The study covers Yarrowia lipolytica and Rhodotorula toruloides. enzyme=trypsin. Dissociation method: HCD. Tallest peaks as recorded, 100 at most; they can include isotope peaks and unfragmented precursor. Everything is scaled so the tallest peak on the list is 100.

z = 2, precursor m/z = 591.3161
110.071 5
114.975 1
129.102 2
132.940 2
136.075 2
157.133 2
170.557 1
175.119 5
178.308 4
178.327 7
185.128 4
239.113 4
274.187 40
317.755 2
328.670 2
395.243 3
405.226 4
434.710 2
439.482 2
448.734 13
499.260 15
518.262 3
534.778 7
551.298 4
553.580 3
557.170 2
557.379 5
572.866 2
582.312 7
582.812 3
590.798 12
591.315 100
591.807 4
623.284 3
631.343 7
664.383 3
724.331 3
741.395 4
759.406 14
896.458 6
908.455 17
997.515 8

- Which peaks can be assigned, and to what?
  y1 +R at 175.119, y2 +V at 274.187, y4 +ED at 518.262, y5 +L at 631.343, y6 +Q at 759.406, y7 +H at 896.458, y7^2+ at 448.734, y8 +T at 997.515, y8^2+ at 499.260, y9^2+ +A at 534.778, b2 +IA at 185.128, b5 +THQ at 551.298, b6 +L at 664.383, b8 +ED at 908.455, y6-H2O at 741.395, b4-H2O at 405.226, a2 at 157.133, precursor-H2O^2+ at 582.312, internal TH at 239.113, imm(H) at 110.071, precursor-H2O^2+ isotope at 582.812

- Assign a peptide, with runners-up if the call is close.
  IATHQLEDVR
Confidence: 99%

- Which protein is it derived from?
  Structural maintenance of chromosomes protein 4 (FGENESH: predicted gene_9.458, A0A0K3CPZ1, Rhodotorula toruloides), residues 885 to 894.

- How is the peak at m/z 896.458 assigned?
  At m/z 896.458 the ion is y7, which denotes the last 7 residues (HQLEDVR), charge 1+.

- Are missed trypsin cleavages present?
  No missed cleavages.